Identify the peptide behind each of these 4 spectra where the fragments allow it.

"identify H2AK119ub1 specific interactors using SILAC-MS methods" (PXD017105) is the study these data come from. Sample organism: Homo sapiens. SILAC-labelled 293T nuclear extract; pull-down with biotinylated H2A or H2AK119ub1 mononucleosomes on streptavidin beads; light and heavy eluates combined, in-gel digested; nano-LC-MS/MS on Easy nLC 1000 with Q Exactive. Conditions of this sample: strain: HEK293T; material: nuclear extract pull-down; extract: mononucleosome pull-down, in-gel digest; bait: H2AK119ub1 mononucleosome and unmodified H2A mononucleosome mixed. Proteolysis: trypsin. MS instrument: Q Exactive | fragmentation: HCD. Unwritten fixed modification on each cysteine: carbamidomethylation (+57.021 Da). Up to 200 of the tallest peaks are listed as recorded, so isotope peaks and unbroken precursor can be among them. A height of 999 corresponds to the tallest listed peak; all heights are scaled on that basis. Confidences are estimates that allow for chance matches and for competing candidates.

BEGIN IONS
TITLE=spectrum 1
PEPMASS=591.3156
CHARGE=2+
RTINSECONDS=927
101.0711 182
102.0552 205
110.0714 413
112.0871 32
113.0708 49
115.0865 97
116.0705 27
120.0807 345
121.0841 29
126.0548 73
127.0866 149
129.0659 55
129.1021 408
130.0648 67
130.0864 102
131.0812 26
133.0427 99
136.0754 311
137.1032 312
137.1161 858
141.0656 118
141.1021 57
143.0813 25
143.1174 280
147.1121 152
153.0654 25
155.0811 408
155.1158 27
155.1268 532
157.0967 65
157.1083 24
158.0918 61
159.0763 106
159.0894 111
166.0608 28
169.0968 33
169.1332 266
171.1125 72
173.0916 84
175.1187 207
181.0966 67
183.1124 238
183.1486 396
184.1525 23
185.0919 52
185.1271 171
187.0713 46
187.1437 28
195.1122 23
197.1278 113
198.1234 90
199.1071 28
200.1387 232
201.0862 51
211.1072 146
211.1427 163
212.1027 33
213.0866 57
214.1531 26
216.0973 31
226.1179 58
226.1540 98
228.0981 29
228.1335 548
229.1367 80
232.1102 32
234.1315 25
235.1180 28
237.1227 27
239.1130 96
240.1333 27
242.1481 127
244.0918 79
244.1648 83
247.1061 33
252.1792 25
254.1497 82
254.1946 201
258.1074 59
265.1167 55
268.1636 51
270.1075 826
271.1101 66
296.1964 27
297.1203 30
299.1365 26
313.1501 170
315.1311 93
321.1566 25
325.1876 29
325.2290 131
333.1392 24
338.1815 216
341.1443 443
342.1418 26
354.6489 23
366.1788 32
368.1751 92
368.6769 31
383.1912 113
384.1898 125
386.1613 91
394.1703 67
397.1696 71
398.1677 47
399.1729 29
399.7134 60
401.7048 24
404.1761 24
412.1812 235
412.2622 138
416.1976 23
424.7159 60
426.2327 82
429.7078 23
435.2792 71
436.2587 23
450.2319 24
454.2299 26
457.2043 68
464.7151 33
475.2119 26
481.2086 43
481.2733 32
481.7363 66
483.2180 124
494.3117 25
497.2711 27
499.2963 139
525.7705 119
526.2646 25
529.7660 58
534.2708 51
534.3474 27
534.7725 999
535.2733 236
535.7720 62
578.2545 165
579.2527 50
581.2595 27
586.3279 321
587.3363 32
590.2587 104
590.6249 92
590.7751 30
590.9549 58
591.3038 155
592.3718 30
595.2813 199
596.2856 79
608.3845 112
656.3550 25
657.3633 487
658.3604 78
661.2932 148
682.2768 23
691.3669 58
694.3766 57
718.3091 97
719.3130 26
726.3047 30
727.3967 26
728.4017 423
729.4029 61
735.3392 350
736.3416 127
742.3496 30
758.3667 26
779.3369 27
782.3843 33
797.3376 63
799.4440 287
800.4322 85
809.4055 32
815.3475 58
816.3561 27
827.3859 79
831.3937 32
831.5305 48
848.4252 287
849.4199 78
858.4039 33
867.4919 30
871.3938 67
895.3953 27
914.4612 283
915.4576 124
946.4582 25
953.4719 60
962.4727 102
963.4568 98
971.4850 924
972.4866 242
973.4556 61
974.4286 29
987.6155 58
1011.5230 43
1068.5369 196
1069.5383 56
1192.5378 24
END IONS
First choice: LPGDAAASSSAVK(+8.01)
Reliability: near certain, 99%
Matched intensity: 42%
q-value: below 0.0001
Protein's organism: Homo sapiens
Measured neutral mass: 1180.617 Da
Ions assigned: 137.12 is y1-H2O, 155.13 is y1, 183.15 is a2, 184.15 is a2 13C, 211.14 is b2, 244.09 is int(GDA), 254.19 is y2, 258.11 is int(DAA), 268.16 is b3, 270.11 is int(PGD), 271.11 is int(PGD) 13C, 315.13 is int(GDAA), 325.23 is y3, 333.14 is int(ASSS), 341.14 is int(PGDA), 383.19 is b4, 412.18 is int(PGDAA), 412.26 is y4, 426.23 is a5, 454.23 is b5, 483.22 is int(PGDAAA), 499.30 is y5, 525.77 is y12-H2O 2+, 526.26 is y12-NH3 2+, 534.77 is y12 2+, 535.27 is y12 2+ 13C, 535.77 is y12 2+ 13C2, 586.33 is y6, 587.34 is y6 13C, 657.36 is y7, 728.40 is y8, 729.40 is y8 13C, 799.44 is y9, 914.46 is y10, 915.46 is y10 13C, 953.47 is y11-H2O, 971.49 is y11, 972.49 is y11 13C, 1068.54 is y12, 1069.54 is y12 13C

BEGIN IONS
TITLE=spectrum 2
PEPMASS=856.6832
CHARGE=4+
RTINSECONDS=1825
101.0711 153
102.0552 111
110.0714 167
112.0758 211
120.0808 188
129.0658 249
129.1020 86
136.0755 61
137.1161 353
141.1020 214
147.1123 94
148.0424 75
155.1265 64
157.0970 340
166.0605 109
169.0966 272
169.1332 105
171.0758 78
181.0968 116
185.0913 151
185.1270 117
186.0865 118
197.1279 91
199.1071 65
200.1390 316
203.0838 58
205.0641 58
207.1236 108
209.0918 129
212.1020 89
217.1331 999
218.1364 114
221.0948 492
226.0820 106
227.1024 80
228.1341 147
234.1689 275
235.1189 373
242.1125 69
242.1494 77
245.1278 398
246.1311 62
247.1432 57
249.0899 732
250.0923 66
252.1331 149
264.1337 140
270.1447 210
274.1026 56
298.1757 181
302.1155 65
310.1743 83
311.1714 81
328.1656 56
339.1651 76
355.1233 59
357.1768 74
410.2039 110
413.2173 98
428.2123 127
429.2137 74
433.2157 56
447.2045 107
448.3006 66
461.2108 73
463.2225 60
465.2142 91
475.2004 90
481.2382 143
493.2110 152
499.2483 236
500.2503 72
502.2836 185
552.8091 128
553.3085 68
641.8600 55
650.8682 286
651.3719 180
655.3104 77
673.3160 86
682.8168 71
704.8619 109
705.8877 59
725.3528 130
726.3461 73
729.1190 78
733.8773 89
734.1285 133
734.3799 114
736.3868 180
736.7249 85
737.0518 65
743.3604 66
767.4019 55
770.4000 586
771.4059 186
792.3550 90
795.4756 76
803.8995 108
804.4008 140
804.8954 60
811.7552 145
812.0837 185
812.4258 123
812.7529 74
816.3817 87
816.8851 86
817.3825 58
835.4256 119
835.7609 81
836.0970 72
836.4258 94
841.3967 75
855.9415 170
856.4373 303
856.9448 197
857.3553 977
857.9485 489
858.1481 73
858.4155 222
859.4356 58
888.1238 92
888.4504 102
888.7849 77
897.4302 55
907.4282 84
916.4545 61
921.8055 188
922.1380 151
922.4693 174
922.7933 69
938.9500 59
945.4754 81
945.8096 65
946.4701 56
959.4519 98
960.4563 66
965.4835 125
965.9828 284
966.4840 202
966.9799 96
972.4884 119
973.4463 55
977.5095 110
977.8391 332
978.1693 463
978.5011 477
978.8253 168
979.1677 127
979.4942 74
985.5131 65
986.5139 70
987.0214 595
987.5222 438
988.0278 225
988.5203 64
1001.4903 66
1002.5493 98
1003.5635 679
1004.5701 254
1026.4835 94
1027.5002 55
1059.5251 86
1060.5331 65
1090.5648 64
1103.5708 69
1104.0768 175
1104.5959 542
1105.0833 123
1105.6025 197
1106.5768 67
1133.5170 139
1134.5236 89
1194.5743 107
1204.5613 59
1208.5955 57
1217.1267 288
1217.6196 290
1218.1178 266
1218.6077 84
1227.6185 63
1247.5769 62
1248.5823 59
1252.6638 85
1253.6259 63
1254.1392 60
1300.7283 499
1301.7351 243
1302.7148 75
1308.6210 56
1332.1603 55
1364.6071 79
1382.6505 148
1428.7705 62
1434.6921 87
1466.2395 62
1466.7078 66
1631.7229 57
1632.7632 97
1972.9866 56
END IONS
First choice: M(+15.99)TPFPATSAAPEPHPSTSTAQPVTPK(+8.01)PTSQATR(+10.01)
Reliability: very likely, 90%
Matched intensity: 42%
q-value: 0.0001
Protein's organism: Homo sapiens
Measured neutral mass: 3422.704 Da
Ions assigned: 101.07 is imm. Q, 102.06 is imm. E, 110.07 is imm. H, 120.08 is imm. F, 185.09 is b2-CH4SO, 185.13 is y1, 221.09 is a2, 249.09 is b2, 250.09 is b2 13C, 252.13 is int(PAT-H2O), 270.14 is int(PAT), 298.18 is int(PVT), 357.18 is int(PATS), 413.22 is int(PFPA), 428.21 is int(PATSA), 429.21 is b4-CH4SO, 461.21 is int(PEPH), 465.21 is a4, 475.20 is b4-H2O, 493.21 is b4, 499.25 is int(PATSAA), 500.25 is int(PATSAA) 13C, 502.28 is y9 2+, 552.81 is y10 2+, 553.31 is y10 2+ 13C, 641.86 is y12-H2O 2+, 650.87 is y12 2+, 651.37 is y12 2+ 13C, 705.89 is y13-H2O 2+, 736.39 is y21 3+, 736.72 is y21 3+ 13C, 770.40 is y7, 771.41 is y7 13C, 811.76 is y23 3+, 812.08 is y23 3+ 13C, 835.43 is y24 3+, 835.76 is y24 3+ 13C, 836.10 is y24 3+ 13C2, 836.43 is y24 3+ 13C3, 888.12 is y26 3+, 888.45 is y26 3+ 13C, 888.78 is y26 3+ 13C2, 921.81 is y27 3+, 922.14 is y27 3+ 13C, 922.47 is y27 3+ 13C2, 945.48 is y28 3+, 945.81 is y28 3+ 13C, 973.45 is b10-H2O, 977.84 is y29 3+, 978.17 is y29 3+ 13C, 978.50 is y29 3+ 13C2, 987.02 is y19 2+, 987.52 is y19 2+ 13C, 988.03 is y19 2+ 13C2, 1003.56 is y9, 1004.57 is y9 13C, 1104.08 is y21 2+, 1217.13 is y23 2+, 1217.62 is y23 2+ 13C, 1218.12 is y23 2+ 13C2, 1300.73 is y12, 1301.74 is y12 13C, 1466.24 is y29 2+

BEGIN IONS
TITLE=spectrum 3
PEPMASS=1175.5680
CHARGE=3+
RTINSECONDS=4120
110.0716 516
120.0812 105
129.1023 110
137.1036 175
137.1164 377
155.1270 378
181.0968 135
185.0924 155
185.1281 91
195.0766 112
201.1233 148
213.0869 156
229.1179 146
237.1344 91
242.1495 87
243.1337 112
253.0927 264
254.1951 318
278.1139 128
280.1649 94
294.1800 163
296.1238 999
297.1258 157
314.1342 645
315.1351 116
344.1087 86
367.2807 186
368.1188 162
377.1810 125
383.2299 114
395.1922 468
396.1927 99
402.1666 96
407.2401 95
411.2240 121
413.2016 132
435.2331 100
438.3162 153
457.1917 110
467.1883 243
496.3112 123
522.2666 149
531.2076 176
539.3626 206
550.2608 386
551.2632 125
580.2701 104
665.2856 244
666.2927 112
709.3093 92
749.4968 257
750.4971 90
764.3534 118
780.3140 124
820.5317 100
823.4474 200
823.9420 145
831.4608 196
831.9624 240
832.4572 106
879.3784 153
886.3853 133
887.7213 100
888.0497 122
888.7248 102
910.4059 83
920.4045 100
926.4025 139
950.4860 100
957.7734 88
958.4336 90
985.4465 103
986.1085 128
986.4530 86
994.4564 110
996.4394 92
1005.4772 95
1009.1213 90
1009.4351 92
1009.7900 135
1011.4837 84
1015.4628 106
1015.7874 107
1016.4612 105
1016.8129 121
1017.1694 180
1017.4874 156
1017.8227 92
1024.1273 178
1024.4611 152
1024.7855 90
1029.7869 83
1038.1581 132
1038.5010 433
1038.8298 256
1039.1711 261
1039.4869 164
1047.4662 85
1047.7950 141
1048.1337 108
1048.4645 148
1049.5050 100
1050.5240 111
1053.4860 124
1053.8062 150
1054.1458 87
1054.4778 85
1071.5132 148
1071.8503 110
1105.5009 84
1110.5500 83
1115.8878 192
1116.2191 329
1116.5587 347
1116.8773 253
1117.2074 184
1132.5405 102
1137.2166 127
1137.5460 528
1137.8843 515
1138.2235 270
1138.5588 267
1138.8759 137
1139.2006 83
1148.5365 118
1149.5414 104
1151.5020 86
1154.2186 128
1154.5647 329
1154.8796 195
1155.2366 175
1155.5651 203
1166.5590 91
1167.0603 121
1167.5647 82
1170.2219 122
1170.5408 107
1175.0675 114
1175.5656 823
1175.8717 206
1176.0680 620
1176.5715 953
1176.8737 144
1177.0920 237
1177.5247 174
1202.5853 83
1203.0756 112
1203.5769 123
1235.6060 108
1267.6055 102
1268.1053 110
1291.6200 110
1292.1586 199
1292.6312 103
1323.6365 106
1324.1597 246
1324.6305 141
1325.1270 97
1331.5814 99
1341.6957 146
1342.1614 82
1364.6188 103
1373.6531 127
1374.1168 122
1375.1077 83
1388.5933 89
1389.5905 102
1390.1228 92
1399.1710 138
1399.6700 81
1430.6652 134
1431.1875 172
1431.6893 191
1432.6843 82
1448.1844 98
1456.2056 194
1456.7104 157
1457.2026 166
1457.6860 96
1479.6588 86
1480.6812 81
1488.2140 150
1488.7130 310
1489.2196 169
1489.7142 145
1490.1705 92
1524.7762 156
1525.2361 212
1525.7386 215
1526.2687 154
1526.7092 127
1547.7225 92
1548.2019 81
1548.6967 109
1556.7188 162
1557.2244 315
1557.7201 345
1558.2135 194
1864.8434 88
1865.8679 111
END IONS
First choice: DPTVHDDVLELEMDELNR(+10.01)HECM(+15.99)APLTALVK(+8.01)
Reliability: toss-up, 55%
Also possible: DPTVHDDVLELEM(+15.99)DELNR(+10.01)HECMAPLTALVK(+8.01) - long shot, 30%
The fragments leave the site open.
Protein's organism: Homo sapiens
Measured neutral mass: 3523.682 Da
Ions assigned (top candidate): 110.07 is imm. H, 137.12 is y1-H2O, 155.13 is y1, 185.09 is a2, 195.08 is b2-H2O, 213.09 is b2, 254.20 is y2, 296.12 is b3-H2O, 297.13 is b3-H2O 13C, 314.13 is b3, 315.14 is b3 13C, 367.28 is y3, 368.12 is int(HDD), 383.23 is int(APLT), 395.19 is b4-H2O, 396.19 is b4-H2O 13C, 413.20 is b4, 435.23 is int(PTVH), 438.32 is y4, 467.19 is int(VHDD), 496.31 is int(PLTAL), 522.27 is a5, 539.36 is y5, 550.26 is b5, 551.26 is b5 13C, 665.29 is b6, 666.29 is b6 13C, 749.50 is y7, 750.50 is y7 13C, 780.31 is b7, 820.53 is y8, 879.38 is b8, 1137.22 is y29 3+, 1137.55 is y19-NH3 2+, 1175.57 is p 3+, 1202.59 is y20 2+, 1323.64 is y22 2+, 1388.59 is b23 2+, 1456.21 is y25-CH4SO 2+, 1456.71 is y25-CH4SO 2+ 13C, 1457.20 is y25-CH4SO 2+ 13C2, 1488.21 is y25 2+, 1488.71 is y25 2+ 13C, 1489.22 is y25 2+ 13C2, 1489.71 is y25 2+ 13C3, 1547.72 is y26-H2O 2+

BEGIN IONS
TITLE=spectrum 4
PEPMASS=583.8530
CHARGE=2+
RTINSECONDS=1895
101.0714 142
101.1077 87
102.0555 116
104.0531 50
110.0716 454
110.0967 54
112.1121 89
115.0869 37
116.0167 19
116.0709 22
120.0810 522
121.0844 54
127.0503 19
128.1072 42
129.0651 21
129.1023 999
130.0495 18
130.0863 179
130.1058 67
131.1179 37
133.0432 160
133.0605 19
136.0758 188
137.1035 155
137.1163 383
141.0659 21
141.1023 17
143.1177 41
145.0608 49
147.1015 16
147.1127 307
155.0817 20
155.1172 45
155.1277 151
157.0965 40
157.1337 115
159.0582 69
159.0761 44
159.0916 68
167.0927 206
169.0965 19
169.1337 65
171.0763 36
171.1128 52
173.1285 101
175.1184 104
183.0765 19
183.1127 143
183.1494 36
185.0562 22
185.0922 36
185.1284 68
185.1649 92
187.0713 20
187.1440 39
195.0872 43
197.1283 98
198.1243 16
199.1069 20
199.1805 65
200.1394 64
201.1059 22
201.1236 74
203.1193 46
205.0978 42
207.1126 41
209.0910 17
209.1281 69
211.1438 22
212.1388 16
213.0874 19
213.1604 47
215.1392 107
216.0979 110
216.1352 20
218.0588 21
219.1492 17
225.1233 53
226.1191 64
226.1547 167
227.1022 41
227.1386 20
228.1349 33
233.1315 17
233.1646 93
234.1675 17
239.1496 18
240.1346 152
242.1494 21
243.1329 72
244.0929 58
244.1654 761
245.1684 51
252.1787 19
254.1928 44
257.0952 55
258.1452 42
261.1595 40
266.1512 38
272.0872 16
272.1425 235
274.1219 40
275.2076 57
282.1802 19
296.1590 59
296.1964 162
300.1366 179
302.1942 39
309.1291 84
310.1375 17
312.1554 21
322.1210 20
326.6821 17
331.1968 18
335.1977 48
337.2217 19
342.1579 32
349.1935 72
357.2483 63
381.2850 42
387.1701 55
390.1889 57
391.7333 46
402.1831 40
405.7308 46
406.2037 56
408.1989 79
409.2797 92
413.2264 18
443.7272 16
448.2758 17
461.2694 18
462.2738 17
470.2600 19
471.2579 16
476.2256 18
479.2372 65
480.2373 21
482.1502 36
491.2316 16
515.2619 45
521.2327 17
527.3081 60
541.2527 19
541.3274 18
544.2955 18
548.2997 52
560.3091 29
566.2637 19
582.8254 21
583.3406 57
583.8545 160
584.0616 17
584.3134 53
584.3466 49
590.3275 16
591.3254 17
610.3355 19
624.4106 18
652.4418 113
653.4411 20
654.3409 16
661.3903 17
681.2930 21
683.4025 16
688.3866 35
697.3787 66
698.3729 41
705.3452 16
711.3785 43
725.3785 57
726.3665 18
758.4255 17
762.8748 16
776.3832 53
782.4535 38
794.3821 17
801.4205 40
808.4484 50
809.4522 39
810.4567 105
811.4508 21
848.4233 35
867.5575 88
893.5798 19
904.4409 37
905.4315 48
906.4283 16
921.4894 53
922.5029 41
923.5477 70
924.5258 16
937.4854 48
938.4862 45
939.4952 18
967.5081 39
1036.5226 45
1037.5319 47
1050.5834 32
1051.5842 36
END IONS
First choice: (+26.02)-ICSKPVVLPK
Reliability: very likely, 90%
Matched intensity: 33%
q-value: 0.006
Protein's organism: Homo sapiens
Measured neutral mass: 1165.691 Da
Ions assigned: 101.11 is imm. K, 112.11 is a1, 129.10 is y1-H2O, 130.09 is y1-NH3, 130.11 is y1-H2O 13C, 133.04 is imm. C(cam), 147.11 is y1, 226.15 is y2-H2O, 227.14 is y2-NH3, 244.17 is y2, 245.17 is y2 13C, 272.14 is a2, 296.20 is int(PVV), 300.14 is b2, 357.25 is y3, 387.17 is b3, 405.73 is b7 2+, 409.28 is int(PVVL), 515.26 is b4, 583.85 is p 2+, 652.44 is y6, 653.44 is y6 13C, 711.38 is b6, 782.45 is a7, 810.46 is b7, 867.56 is y8, 923.55 is b8